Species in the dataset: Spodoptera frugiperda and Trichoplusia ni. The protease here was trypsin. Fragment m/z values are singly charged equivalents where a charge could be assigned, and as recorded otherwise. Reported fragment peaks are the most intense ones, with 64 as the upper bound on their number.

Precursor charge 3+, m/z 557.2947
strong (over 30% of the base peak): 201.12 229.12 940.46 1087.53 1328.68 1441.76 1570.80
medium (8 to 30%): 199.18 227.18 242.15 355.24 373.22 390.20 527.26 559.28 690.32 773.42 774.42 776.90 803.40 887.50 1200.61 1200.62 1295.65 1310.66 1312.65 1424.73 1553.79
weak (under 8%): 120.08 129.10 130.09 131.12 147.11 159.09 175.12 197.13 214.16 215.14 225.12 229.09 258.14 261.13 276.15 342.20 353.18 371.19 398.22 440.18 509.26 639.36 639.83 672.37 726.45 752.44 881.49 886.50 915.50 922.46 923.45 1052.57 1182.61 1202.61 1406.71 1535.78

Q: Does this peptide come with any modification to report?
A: No modifications to list.

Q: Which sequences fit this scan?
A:
1. VELQLFHLYHNEK, probability 99%

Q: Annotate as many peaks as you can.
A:
| m/z | ion |
|---|---|
| 147.11 | y1 |
| 276.15 | y2 |
| 390.20 | y3 |
| 527.26 | y4 |
| 690.32 | y5 |
| 803.40 | y6 |
| 940.46 | y7 |
| 1087.53 | y8 |
| 1200.62 | y9 |
| 1328.68 | y10 |
| 1441.76 | y11 |
| 1570.80 | y12 |
| 229.12 | b2 |
| 342.20 | b3 |
| 129.10 | y1-H2O |
| 130.09 | y1-NH3 |
| 258.14 | y2-H2O |
| 922.46 | y7-H2O |
| 1182.61 | y9-H2O |
| 1310.66 | y10-H2O |
| 1424.73 | y11-NH3 |
| 776.90 | y12-H2O++ |
| 201.12 | a2 |
| 214.16 | LQ-CO internal |
| 242.15 | LQ internal |
| 353.18 | ELQ-H2O internal |
| 355.24 | LQL internal |
| 371.19 | ELQ internal |
| 398.22 | LFH internal |
| 120.08 | F immonium |

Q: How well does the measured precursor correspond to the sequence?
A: m/z calculated: 557.2947. Resulting error: -0.1 ppm.

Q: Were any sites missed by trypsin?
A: No.

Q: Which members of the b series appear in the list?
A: b2 and b3.